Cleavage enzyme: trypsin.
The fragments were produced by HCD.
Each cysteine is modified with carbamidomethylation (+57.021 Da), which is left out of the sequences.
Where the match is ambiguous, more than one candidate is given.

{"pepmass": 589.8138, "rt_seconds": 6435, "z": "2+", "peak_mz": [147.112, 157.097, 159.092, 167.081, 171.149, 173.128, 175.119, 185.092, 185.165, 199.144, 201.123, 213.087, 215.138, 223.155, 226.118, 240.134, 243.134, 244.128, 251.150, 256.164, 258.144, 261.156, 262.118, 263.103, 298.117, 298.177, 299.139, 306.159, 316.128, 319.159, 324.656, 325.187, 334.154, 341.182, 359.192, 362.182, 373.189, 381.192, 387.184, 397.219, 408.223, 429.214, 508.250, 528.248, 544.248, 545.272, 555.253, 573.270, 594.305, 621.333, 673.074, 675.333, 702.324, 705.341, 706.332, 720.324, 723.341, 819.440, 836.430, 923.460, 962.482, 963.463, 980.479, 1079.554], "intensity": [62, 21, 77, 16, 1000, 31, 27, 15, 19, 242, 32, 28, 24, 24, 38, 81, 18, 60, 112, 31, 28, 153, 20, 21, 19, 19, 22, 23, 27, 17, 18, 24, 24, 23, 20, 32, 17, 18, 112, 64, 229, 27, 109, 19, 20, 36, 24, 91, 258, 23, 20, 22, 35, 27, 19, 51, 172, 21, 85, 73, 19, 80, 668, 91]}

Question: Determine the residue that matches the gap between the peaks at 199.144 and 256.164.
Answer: The difference is 57.020, which corresponds to glycine (G), residue mass 57.021.

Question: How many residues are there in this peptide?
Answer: The peptide has 10 residues.

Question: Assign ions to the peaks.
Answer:
147.112 → y1 +K
261.156 → y2 +N
408.223 → y3 +F
594.305 → y4 +W
723.341 → y5 +E
362.182 → y5++
836.430 → y6 +I
923.460 → y7 +S
980.479 → y8 +G
1079.554 → y9 +V
199.144 → b2 +VV
256.164 → b3 +G
244.128 → y2-NH3
705.341 → y5-H2O
962.482 → y8-H2O
963.463 → y8-NH3
325.187 → b4-H2O
171.149 → a2
157.097 → int. VG
173.128 → int. SI-CO
201.123 → int. SI
215.138 → int. IE-CO
240.134 → int. GSI-H2O
243.134 → int. IE
258.144 → int. GSI
262.118 → int. FN
298.117 → int. EW-H2O
306.159 → int. WF-CO
316.128 → int. EW
334.154 → int. WF
387.184 → int. GSIE
429.214 → int. IEW
159.092 → immonium W

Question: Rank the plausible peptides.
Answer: VVGSIEWFNK
Match probability: 0.99

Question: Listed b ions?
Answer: b2 and b3.